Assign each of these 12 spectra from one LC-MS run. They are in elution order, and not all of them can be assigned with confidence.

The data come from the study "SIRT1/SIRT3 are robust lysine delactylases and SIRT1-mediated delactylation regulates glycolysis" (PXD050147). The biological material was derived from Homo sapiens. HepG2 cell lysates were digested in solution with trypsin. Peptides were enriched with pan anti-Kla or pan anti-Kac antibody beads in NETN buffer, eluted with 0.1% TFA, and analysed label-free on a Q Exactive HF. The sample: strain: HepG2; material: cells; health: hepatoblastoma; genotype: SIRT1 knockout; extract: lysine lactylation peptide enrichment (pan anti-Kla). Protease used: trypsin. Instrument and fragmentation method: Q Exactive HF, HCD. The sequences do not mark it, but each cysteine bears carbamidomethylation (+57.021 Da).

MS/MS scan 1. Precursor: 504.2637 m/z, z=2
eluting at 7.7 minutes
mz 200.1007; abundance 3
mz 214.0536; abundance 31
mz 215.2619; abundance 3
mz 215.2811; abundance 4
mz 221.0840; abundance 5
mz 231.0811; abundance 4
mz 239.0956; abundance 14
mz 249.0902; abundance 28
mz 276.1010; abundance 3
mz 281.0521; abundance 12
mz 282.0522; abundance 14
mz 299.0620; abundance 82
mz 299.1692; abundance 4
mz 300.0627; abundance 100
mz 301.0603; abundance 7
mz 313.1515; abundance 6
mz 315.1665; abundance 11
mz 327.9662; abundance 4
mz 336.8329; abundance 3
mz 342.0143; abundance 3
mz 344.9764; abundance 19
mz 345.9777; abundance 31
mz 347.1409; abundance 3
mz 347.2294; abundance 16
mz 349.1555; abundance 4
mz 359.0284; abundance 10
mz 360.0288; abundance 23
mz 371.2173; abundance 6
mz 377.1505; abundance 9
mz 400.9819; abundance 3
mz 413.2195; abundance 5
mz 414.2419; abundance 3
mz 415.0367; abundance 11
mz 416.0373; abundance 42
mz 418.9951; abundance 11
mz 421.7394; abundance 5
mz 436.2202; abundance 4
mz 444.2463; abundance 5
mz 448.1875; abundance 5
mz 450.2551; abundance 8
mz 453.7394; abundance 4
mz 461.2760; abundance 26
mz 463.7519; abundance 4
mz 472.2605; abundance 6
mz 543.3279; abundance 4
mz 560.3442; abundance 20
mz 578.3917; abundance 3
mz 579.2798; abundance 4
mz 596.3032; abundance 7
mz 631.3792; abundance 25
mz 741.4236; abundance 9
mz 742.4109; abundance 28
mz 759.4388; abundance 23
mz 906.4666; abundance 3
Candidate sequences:
- TM[+15.9949]QAVNK[+72.0211]K (90%)
Protein's organism: Homo sapiens
Fragment assignments: 742.4109 is y6-NH3; 249.0902 is b2; 461.2760 is y3; 631.3792 is y5; 759.4388 is y6; 560.3442 is y4; 347.2294 is y2; 377.1505 is b3; 313.1515 is b3-CH4SO; 444.2463 is y3-NH3; 448.1875 is b4; 421.7394 is y7-CH4SO++; 231.0811 is b2-H2O; 453.7394 is y7++; 349.1555 is a3; 906.4666 is y7; 347.1409 is int(M[+15.9949]QA)

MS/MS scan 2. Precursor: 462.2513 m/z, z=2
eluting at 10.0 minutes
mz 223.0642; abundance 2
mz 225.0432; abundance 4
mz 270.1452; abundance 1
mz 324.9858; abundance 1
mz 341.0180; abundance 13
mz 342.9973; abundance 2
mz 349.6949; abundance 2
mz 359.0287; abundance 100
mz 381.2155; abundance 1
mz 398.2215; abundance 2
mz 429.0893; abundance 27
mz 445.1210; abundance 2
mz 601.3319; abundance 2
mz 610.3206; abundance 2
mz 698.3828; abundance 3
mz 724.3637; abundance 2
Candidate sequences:
- AGPPPEK[+72.0211]R (35%)
Fragment assignments: 698.3828 is y5; 398.2215 is y6++; 349.6949 is y5++; 601.3319 is y4

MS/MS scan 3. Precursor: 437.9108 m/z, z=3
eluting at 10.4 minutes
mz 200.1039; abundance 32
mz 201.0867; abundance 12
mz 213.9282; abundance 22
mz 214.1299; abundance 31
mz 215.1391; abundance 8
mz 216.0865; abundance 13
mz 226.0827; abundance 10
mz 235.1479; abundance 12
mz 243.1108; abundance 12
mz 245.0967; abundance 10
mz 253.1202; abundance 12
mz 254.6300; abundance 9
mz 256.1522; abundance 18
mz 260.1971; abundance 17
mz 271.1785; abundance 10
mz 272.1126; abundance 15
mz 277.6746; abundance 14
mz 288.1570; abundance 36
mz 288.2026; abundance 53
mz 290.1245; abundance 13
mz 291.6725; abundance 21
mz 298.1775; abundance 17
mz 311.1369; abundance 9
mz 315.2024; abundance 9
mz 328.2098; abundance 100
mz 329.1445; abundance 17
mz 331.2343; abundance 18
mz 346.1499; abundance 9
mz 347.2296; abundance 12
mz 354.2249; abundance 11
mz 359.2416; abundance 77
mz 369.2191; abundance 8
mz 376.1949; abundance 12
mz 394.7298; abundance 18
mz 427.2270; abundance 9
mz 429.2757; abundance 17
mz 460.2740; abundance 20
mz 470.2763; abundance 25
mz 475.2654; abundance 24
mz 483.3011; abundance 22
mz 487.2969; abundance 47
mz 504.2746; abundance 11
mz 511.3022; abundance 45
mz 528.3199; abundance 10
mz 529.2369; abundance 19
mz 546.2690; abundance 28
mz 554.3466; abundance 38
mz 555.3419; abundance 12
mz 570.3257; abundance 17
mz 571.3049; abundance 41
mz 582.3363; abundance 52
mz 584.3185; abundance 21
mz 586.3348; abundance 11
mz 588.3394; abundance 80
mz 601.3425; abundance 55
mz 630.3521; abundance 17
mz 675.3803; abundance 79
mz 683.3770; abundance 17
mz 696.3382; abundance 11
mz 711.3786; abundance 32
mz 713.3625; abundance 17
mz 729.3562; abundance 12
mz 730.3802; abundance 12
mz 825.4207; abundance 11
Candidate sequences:
- GRPK[+72.0211]AENQALR (75%)
Fragment assignments: 359.2416 is y3; 601.3425 is y5; 288.2026 is y2; 582.3363 is b5; 487.2969 is y4; 511.3022 is b4; 711.3786 is b6; 214.1299 is b2; 470.2763 is y4-NH3; 483.3011 is a4; 584.3185 is y5-NH3; 291.6725 is b5++; 256.1522 is b4++; 713.3625 is y6-NH3; 730.3802 is y6; 825.4207 is b7; 271.1785 is y2-NH3; 427.2270 is int(NQAL)

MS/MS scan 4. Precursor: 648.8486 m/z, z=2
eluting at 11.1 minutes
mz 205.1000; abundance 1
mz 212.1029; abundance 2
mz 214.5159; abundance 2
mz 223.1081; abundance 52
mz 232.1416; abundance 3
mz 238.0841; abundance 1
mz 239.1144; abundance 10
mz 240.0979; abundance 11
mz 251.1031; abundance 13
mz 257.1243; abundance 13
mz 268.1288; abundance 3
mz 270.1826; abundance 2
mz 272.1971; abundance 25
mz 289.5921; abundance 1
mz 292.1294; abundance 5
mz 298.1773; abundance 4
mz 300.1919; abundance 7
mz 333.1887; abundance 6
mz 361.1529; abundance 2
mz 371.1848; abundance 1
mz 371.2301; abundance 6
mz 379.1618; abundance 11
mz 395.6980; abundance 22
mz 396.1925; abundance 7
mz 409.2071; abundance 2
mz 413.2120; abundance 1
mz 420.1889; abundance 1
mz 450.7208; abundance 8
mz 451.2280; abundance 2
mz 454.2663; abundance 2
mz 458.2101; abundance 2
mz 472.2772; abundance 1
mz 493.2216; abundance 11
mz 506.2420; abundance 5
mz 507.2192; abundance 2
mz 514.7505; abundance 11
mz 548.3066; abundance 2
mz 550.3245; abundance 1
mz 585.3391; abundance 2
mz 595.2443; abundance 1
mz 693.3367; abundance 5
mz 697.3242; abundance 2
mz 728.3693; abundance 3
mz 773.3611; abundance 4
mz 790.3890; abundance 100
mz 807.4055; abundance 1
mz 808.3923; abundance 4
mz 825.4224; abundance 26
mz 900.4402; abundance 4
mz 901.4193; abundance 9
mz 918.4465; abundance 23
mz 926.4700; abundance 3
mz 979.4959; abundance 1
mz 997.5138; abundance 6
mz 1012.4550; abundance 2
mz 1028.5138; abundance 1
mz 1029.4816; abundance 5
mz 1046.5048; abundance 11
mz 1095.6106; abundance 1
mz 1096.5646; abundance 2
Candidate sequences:
- K[+72.0211]VATPPNQNQK (90%)
Protein's organism: Homo sapiens
Fragment assignments: 825.4224 is y7; 272.1971 is a2; 300.1919 is b2; 371.2301 is b3; 997.5138 is y9; 808.3923 is y7-NH3; 728.3693 is y6; 926.4700 is y8; 454.2663 is b4-H2O; 472.2772 is b4; 979.4959 is y9-H2O; 413.2120 is y7++

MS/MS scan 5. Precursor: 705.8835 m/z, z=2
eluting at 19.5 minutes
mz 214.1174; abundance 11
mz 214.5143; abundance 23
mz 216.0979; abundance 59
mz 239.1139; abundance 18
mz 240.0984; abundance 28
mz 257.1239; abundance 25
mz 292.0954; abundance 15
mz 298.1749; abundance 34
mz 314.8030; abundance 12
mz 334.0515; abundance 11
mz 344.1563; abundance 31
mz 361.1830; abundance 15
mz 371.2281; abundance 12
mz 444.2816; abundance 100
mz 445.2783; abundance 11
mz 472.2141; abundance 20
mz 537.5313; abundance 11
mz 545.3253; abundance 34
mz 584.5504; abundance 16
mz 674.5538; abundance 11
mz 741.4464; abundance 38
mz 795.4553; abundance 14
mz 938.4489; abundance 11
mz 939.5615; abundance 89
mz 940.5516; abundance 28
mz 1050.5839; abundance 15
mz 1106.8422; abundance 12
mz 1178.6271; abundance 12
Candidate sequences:
- SQQQPTPVTPK[+72.0211]K (70%)
Fragment assignments: 444.2816 is y3; 216.0979 is b2; 741.4464 is y6; 545.3253 is y4; 298.1749 is int(PK[+72.0211]); 344.1563 is b3; 257.1239 is int(QQ); 472.2141 is b4; 1050.5839 is y9-NH3; 371.2281 is y6++

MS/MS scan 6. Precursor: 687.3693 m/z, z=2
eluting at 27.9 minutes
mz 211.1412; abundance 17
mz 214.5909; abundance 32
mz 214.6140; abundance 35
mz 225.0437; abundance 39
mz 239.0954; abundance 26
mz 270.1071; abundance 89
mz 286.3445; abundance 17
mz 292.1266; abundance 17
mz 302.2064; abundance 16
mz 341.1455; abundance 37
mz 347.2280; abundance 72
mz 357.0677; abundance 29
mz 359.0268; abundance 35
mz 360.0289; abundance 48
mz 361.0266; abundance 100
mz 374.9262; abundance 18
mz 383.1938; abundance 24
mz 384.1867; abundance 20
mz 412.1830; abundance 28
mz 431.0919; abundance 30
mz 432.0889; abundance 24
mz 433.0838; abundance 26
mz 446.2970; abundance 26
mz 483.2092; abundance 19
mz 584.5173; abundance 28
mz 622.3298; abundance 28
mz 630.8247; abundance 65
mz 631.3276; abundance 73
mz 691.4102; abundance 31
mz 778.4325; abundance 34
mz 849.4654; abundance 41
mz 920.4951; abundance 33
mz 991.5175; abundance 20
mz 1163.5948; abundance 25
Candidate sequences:
- LPGDAAASSSAVK[+72.0211]K (80%)
- LPGDAAASSSAVKK[+72.0211] (5%)
Protein's organism: Homo sapiens
Fragment assignments (first sequence): 270.1071 is int(PGD); 631.3276 is y13++ M+1; 347.2280 is y2; 630.8247 is y13++; 849.4654 is y8; 341.1455 is int(PGDA); 778.4325 is y7; 920.4951 is y9; 691.4102 is y6; 412.1830 is int(PGDAA); 446.2970 is y3; 1163.5948 is y12; 383.1938 is b4; 211.1412 is b2

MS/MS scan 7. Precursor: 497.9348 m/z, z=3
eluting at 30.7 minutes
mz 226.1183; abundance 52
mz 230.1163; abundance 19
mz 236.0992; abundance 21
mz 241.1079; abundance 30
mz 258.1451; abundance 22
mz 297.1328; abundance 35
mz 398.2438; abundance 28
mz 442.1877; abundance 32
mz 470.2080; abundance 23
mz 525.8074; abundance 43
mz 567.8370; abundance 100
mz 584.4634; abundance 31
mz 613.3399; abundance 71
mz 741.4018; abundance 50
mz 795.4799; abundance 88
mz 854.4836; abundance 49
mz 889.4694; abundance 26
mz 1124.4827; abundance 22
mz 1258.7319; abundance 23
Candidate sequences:
- DPQTPVLQTK[+72.0211]HR (40%)
Fragment assignments: 613.3399 is y4; 741.4018 is y5; 854.4836 is y6; 525.8074 is y8++; 442.1877 is b4

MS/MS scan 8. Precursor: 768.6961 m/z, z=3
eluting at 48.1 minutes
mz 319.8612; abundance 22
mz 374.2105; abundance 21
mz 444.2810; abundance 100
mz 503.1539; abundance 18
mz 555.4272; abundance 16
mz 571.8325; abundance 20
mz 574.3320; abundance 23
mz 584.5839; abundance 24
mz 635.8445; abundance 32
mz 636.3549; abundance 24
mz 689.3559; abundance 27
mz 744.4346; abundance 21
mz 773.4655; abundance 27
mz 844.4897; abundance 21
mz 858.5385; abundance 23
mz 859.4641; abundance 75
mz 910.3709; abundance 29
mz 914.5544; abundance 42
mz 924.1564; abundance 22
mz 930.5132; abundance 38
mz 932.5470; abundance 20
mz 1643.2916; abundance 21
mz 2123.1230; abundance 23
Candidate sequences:
- QEPLEEDSPSSSSAGLDK[+72.0211]AQR selected as M+1 (40%)
Fragment assignments: 859.4641 is y7; 930.5132 is y8; 910.3709 is b8-H2O; 689.3559 is y5; 574.3320 is y4; 374.2105 is y3

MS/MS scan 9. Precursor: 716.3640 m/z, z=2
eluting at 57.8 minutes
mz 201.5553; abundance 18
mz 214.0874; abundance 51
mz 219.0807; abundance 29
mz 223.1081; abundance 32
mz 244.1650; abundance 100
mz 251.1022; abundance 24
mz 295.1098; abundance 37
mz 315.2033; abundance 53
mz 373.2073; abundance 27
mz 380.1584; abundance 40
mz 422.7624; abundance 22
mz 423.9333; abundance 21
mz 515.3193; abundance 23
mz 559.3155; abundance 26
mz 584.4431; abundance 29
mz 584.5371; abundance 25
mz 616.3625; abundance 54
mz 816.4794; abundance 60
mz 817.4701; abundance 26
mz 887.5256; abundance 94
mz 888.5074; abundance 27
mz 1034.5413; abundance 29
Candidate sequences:
- YSFM[+15.9949]ATVTK[+72.0211]APK (75%)
Fragment assignments: 244.1650 is y2; 887.5256 is y8; 816.4794 is y7; 616.3625 is y5; 315.2033 is y3; 380.1584 is b3-H2O; 295.1098 is int(FM[+15.9949]); 223.1081 is a2; 1034.5413 is y9; 219.0807 is int(M[+15.9949]A); 373.2073 is int(TK[+72.0211]A); 251.1022 is b2; 515.3193 is y4

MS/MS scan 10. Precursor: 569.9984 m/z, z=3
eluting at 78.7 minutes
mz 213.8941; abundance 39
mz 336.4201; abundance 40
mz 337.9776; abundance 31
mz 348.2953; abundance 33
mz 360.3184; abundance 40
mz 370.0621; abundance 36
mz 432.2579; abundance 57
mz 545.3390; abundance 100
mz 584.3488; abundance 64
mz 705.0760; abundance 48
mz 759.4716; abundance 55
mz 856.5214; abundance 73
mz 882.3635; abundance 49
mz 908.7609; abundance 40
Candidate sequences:
- VAPVINNGSPTILGK[+72.0211]R (40%)
Fragment assignments: 545.3390 is y4; 856.5214 is y7; 432.2579 is y3; 759.4716 is y6

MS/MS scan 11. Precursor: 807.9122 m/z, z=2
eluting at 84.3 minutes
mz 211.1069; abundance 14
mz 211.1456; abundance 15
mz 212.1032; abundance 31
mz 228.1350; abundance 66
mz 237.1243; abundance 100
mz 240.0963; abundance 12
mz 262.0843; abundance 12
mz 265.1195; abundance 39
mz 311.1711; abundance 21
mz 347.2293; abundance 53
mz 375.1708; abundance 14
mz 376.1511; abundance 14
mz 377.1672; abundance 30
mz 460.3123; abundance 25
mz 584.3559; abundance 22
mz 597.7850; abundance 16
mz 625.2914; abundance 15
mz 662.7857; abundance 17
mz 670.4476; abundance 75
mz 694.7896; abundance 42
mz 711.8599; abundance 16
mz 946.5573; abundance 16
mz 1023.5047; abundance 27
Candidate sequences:
- TYEQM[+15.9949]EFPLLK[+72.0211]K (35%)
Fragment assignments: 237.1243 is a2; 670.4476 is y5; 347.2293 is y2; 265.1195 is b2; 460.3123 is y3; 946.5573 is y7; 211.1456 is int(PL); 376.1511 is b3-H2O

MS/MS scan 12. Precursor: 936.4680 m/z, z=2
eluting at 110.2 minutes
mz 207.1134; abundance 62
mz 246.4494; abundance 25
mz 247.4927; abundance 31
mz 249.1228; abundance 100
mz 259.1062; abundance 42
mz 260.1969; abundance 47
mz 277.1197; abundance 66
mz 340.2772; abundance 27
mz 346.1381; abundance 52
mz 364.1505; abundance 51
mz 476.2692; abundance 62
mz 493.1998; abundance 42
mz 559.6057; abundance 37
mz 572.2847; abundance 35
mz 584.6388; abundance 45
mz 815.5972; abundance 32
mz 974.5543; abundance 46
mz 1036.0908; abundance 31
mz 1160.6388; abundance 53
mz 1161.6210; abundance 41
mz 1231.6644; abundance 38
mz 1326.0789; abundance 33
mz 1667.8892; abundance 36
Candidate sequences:
- EFSFEAWNAK[+72.0211]ITDLK selected as M+1 (90%)
Protein's organism: Homo sapiens
Fragment assignments: 249.1228 is a2; 277.1197 is b2; 476.2692 is y4; 1160.6388 is y9; 346.1381 is b3-H2O; 364.1505 is b3; 260.1969 is y2; 974.5543 is y8; 493.1998 is b4-H2O; 259.1062 is b2-H2O; 1231.6644 is y10; 572.2847 is int(WNAK[+72.0211])